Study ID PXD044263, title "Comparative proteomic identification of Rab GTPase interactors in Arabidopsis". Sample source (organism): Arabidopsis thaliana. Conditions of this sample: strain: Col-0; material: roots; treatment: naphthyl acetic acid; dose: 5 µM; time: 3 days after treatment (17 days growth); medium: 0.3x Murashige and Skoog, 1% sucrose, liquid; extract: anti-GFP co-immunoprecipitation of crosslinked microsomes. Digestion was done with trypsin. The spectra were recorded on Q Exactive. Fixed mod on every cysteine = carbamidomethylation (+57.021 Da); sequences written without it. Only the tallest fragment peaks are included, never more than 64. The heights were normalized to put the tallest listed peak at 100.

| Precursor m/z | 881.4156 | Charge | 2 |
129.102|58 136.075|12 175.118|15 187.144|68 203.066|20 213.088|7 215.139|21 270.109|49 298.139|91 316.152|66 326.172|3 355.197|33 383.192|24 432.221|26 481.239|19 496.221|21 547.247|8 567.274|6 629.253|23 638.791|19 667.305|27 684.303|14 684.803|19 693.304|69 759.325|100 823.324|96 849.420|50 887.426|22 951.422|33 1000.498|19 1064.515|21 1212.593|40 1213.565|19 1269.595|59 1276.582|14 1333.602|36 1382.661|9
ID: DSLLGPDIKPDDSM(+15.99)SR [0.99]
PTMs: oxidation on M14 | Mass error: -4.8 ppm | Bonds covered: 9 of 15 | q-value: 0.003 | Measured neutral mass: 1760.817 Da | Residues whose order the peaks leave open: D1-S2, P6-D7, P10-D12, S13-S15
Ions assigned:
129.102|58 [?] 136.075|12 [?] 175.118|15 [y1] 187.144|68 [?] 203.066|20 [b2] 213.088|7 [?] 215.139|21 [?] 270.109|49 [int. GPD] 298.139|91 [b3-H2O] 316.152|66 [b3] 326.172|3 [int. PDI] 355.197|33 [?] 383.192|24 [int. LGPD] 432.221|26 [y4-CH4SO] 481.239|19 [?] 496.221|21 [y4] 547.247|8 [y5-CH4SO] 567.274|6 [?] 629.253|23 [?] 638.791|19 [y11^2] 667.305|27 [y12^2] 684.303|14 [?] 684.803|19 [?] 693.304|69 [?] 759.325|100 [y7-CH4SO] 823.324|96 [y7] 849.420|50 [p-CH4SO^2] 887.426|22 [y8-CH4SO] 951.422|33 [y8] 1000.498|19 [y9-CH4SO] 1064.515|21 [y9] 1212.593|40 [?] 1213.565|19 [?] 1269.595|59 [?] 1276.582|14 [y11] 1333.602|36 [y12] 1382.661|9 [?]